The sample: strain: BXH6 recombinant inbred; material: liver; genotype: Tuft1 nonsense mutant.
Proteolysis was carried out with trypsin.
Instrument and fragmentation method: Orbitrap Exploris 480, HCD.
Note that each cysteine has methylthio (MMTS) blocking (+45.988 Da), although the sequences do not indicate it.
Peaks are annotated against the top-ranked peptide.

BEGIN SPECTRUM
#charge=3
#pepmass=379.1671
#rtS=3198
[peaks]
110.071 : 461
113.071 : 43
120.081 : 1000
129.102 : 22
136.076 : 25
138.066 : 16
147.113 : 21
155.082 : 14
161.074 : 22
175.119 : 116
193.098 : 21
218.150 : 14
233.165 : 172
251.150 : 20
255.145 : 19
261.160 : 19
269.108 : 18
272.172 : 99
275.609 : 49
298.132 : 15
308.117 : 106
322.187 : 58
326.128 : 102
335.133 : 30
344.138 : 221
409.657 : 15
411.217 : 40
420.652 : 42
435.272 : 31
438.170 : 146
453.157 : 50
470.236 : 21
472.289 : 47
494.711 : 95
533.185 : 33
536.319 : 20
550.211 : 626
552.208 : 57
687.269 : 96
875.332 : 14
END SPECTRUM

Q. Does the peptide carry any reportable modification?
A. No, there is none to report.

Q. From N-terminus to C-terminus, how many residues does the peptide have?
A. Length: 9 residues.

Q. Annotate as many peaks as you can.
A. {"175.119": "y1", "453.157": "y3", "550.211": "y4", "275.609": "y4^2+", "687.269": "y5", "344.138": "y5^2+", "409.657": "y6^2+", "875.332": "y7", "438.170": "y7^2+", "494.711": "y8^2+", "261.160": "b2", "533.185": "y4-NH3", "335.133": "y5-H2O^2+", "233.165": "a2", "269.108": "int(MH)", "326.128": "int(GMH)", "110.071": "immonium H", "120.081": "immonium F"}

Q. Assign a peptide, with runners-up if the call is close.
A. FLGMHPCER, probability 99%

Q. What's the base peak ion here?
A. mz=120.081; ion=immonium F; description=the immonium ion of phenylalanine

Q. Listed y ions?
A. y1, y3, y4, y5, y6, y7 and y8.

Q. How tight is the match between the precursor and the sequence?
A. The error is +1.9 ppm, given a calculated m/z of 379.1664.